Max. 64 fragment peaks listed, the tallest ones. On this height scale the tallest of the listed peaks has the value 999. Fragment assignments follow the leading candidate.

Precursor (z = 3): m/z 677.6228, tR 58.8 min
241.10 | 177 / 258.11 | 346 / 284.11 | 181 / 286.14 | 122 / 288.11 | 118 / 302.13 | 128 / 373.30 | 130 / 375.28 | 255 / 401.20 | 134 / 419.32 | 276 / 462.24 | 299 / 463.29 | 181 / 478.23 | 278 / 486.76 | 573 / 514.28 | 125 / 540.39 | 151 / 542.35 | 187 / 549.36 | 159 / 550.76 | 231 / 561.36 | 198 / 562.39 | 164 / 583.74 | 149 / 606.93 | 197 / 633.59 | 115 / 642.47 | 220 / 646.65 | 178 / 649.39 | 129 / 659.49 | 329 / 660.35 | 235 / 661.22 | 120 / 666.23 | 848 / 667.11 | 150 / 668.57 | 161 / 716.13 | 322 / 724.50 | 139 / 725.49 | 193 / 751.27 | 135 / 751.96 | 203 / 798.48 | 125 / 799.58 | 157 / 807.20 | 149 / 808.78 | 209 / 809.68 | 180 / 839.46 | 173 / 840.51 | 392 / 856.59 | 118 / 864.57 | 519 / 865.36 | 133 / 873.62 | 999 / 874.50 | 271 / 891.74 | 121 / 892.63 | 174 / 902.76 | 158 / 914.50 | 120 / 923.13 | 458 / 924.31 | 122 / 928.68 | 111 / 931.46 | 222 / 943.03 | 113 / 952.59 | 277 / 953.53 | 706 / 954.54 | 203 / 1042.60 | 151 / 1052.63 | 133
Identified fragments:
mz,ion
258.11,a2
286.14,b2
288.11,y2-H2O
419.32,y3
486.76,b8^2+
550.76,b9^2+
606.93,y10^2+
642.47,y11^2+
716.13,y12^2+
751.27,y13^2+
808.78,y14^2+
864.57,y15-H2O^2+
873.62,y15^2+
923.13,y16^2+
931.46,y8
ID: WVEDAFADQPSVNDIMR and a calcium ion in place of two protons (+37.947 Da), position not fixed by the fragments, 0.90
Taxon: Trypanosoma brucei
Measured neutral mass: 2029.847 Da

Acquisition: Sample from Trypanosoma brucei brucei TREU927. Recorded for this sample: strain: TREU927; material: affinity-purified mitoribosomal small subunit assembly intermediate. Peptides were generated by digestion with trypsin. The instrument in this experiment was LTQ Orbitrap Elite. Low-resolution MS/MS; allow 0.5 m/z on fragment masses.